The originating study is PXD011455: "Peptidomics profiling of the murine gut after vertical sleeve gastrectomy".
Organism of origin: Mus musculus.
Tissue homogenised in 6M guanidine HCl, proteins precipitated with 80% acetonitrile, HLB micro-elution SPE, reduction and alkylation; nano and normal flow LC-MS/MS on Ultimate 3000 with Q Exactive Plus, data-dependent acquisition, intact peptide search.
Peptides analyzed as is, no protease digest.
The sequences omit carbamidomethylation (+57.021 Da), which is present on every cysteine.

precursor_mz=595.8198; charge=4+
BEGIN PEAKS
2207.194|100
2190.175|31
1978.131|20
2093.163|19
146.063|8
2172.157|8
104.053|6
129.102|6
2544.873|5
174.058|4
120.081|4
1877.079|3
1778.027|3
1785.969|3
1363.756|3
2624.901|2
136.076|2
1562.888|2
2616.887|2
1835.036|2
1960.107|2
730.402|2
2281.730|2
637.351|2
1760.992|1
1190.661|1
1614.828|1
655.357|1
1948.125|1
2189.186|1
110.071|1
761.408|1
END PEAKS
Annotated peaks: 1778.027 y14; 1877.079 y15; 1978.131 y16; 2093.163 y17; 2207.194 y18; 174.058 b1; 1760.992 y14-NH3; 1960.107 y16-H2O; 2189.186 y18-H2O; 2190.175 y18-NH3; 146.063 a1; 104.053 immonium M; 120.081 immonium F
Candidate: [+42.0106]-MNDTVTIRTRKFMTNRLLQ
Confidence in the match: possible
Other possibilities: [+42.0106]-MNDTVTLRTRKFMTNRLLQ, possible
These differ only by I and L, which have the same mass.